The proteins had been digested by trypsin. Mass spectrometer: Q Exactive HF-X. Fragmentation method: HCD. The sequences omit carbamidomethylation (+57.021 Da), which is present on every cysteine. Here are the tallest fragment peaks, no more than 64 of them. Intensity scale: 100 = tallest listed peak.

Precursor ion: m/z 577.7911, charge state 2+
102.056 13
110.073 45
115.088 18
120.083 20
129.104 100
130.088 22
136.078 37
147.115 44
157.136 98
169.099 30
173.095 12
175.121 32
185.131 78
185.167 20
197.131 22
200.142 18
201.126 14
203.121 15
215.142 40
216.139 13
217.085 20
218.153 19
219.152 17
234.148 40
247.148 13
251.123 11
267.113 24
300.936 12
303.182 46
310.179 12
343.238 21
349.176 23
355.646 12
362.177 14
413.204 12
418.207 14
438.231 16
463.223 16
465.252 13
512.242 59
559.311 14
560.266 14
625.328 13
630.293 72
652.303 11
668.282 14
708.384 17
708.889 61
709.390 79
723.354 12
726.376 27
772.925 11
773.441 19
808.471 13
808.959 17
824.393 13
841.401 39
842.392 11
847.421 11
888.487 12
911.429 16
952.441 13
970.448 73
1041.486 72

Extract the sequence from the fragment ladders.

Precursor record: m/z 577.7911 | charge 2+ | neutral mass 1153.568 Da.

y series | from C-terminus | start H2O + H+ (19.018):
y1 147.115: +128.097 = K
y2 234.148: +87.033 = S
y3 349.176: +115.028 = D
y4 512.242: +163.066 = Y
y5 625.328: +113.086 = L/I
y6 726.376: +101.048 = T
y7 841.401: +115.025 = D
y8 970.448: +129.047 = E
y9 1041.486: +71.038 = A
The last y ion falls 113.09 short of MH+, which corresponds to L/I

Peptide: IAEDTIYDSK | calculated mass: 1153.550 Da. The mass differences alone cannot distinguish L from I.

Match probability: 99%
Marked peaks: y1-H2O (129.10) | a2 (157.14) | b2 (185.13) | y8 (970.45) | y9 (1041.49) | y4 (512.24) | y1 (147.12) | y2 (234.15) | y7 (841.40) | imm. Y (136.08) | y6 (726.38) | y3 (349.18) | y1-NH3 (130.09) | y5 (625.33) | y8-H2O (952.44) | imm. E (102.06) | y2-H2O (216.14)